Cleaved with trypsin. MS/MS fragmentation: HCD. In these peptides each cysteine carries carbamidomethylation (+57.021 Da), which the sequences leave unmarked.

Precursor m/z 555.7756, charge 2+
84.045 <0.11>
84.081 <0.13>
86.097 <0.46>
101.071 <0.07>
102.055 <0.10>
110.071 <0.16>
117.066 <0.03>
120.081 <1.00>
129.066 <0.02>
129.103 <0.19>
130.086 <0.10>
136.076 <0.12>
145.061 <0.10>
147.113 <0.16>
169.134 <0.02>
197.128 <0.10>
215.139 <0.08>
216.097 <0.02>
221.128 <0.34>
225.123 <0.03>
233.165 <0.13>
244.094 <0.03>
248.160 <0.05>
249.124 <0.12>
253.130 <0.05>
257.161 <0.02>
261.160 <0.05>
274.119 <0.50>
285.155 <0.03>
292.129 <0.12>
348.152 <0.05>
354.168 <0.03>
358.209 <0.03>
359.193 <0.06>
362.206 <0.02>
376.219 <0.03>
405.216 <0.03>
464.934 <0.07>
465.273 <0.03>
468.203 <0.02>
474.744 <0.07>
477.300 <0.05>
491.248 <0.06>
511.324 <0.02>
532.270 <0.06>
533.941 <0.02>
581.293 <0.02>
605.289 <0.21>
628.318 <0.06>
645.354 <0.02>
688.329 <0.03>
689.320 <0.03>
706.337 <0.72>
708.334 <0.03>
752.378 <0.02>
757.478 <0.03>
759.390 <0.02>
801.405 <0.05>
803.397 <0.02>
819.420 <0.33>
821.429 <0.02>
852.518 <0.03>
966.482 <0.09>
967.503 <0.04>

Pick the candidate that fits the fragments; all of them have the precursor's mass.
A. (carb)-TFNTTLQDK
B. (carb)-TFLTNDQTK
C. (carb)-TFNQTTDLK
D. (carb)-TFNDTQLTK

Candidate B. Compare the matched b and y ions: 5 for A, 11 for B, 5 for C and 6 for D.

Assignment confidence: confident
Marked peaks:
84.045,imm Q-NH3
84.081,imm K-NH3
86.097,imm L/I
101.071,imm Q
117.066,a1
120.081,imm F
129.103,y1-H2O
130.086,y1-NH3
145.061,b1
147.113,y1
197.128,int(LT-H2O)
215.139,int(LT)
216.097,int(TN)
233.165,int(FL-CO)
244.094,int(DQ)
248.160,y2
261.160,int(FL)
274.119,b2-H2O
292.129,b2
358.209,y3-H2O
359.193,y3-NH3
362.206,int(FLT)
376.219,y3
405.216,b3
474.744,y8-H2O++
491.248,y4
605.289,y5
688.329,y6-H2O
706.337,y6
801.405,y7-H2O
819.420,y7
966.482,y8